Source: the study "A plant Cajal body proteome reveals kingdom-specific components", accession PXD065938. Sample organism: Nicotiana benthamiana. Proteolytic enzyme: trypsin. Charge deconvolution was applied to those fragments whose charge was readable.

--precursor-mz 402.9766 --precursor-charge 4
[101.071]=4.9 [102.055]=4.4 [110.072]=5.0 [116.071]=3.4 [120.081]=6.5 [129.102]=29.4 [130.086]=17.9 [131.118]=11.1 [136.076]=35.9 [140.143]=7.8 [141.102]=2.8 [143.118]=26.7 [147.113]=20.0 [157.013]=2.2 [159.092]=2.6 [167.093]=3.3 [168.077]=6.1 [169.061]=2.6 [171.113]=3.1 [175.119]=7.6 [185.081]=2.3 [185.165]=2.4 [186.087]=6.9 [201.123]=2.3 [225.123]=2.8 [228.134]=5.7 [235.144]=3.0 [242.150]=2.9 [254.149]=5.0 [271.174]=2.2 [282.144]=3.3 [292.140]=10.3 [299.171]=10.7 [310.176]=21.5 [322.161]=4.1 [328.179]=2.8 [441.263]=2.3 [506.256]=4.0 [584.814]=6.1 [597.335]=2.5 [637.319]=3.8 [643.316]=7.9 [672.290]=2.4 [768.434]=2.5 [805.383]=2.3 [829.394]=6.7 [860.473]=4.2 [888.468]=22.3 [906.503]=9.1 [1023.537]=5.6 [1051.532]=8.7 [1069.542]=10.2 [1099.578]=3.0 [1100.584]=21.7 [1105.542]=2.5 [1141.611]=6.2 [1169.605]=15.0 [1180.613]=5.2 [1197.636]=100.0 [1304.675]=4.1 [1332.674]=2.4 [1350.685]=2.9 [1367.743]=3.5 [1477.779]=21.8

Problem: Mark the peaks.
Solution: y1 +K at 147.113; y2 +Y at 310.176; y5 +PTE at 637.319; y7 +LR at 906.503; y8 +H[+57.0215] at 1100.584; y9 +P at 1197.636; y11 +GI at 1367.743; b2 +IQ at 242.150; b3 +G at 299.171; y1-H2O at 129.102; y1-NH3 at 130.086; y9-NH3 at 1180.613; y12-H2O at 1477.779; b2-NH3 at 225.123; b3-NH3 at 282.144; a3 at 271.174; internal-GI-CO at 143.118; internal-GI at 171.113; internal-QG at 186.087; internal-PH[+57.0215] at 292.140; Q immonium at 101.071; E immonium at 102.055; H immonium at 110.072; Y immonium at 136.076

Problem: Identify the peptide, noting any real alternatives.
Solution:
1) IQGIPH[+57.0215]LRPTEYK (90%)